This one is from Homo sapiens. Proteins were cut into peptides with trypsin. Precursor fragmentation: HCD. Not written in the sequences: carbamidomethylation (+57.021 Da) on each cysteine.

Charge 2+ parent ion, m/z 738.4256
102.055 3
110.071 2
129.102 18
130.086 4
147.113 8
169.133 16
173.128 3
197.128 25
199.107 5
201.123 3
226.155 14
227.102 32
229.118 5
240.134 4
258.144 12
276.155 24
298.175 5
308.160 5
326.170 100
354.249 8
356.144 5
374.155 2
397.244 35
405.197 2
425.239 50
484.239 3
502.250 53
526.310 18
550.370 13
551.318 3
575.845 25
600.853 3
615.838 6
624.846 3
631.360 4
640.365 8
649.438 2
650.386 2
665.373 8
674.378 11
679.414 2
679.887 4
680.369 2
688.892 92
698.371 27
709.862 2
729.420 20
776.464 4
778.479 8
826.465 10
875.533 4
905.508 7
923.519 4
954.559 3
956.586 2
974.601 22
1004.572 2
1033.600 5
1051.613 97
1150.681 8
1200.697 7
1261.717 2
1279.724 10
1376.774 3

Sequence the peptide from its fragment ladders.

Precursor m/z 738.4256, charge 2+, neutral mass 1474.837 Da.

The y series goes from the C-terminus, and its starting value is water plus a proton (19.018):
y1 147.113: +128.095 = K
y2 276.155: +129.042 = E
y3 405.197: +129.042 = E
y4 502.250: +97.053 = P
y6 698.371: +196.121 = a gap that may be P + V (this step gives no order)
y7 826.465: +128.094 = K
y8 954.559: +128.094 = K
y9 1051.613: +97.054 = P
y10 1150.681: +99.068 = V
y11 1279.724: +129.043 = E
y12 1376.774: +97.050 = P
Whole peptide (MH+) minus the last y ion: 99.07 = V

Here is the b series, read from the N-terminus and starting from a proton (1.007):
b2 197.128: +196.121 = a gap that may be P + V (this step gives no order)
b3 326.170: +129.042 = E
b4 425.239: +99.069 = V
b6 650.386: +225.147 = a gap that may be K + P (this step gives no order)
b7 778.479: +128.093 = K
b8 875.533: +97.054 = P
b9 974.601: +99.068 = V
b11 1200.697: +226.096 = a gap that may be E + P (this step gives no order)
Delta (MH+ - H2O - last b): 257.14 = a gap that may be A + W, or E + K, or R + T (this step gives no order)

The sequence assigned to this spectrum is VPEVPKKPVPEEK, and its computed mass is 1474.840 Da.

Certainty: confident
Marked peaks: 147.11 (y1+); 276.16 (y2+); 405.20 (y3+); 502.25 (y4+); 698.37 (y6+); 826.47 (y7+); 954.56 (y8+); 1051.61 (y9+); 526.31 (y9++); 1150.68 (y10+); 575.85 (y10++); 1279.72 (y11+); 640.37 (y11++); 1376.77 (y12+); 688.89 (y12++); 197.13 (b2+); 326.17 (b3+); 425.24 (b4+); 650.39 (b6+); 778.48 (b7+); 875.53 (b8+); 974.60 (b9+); 1200.70 (b11+); 600.85 (b11++); 665.37 (b12++); 129.10 (y1-H2O+); 130.09 (y1-NH3+); 258.14 (y2-H2O+); 484.24 (y4-H2O+); 1033.60 (y9-H2O+); 1261.72 (y11-H2O+); 631.36 (y11-H2O++); 679.89 (y12-H2O++); 308.16 (b3-H2O+); 956.59 (b9-H2O+); 169.13 (a2+); 298.18 (a3+); 397.24 (a4+); 729.42 (prec-H2O++); 199.11 (int PE-CO); 201.12 (int EV-CO); 226.16 (int PK); 227.10 (int PE); 229.12 (int EV); 354.25 (int PKK); 356.14 (int PEE); 550.37 (int PKKPV); 551.32 (int PEVPK); 679.41 (int PEVPKK); 102.06 (Imm-E)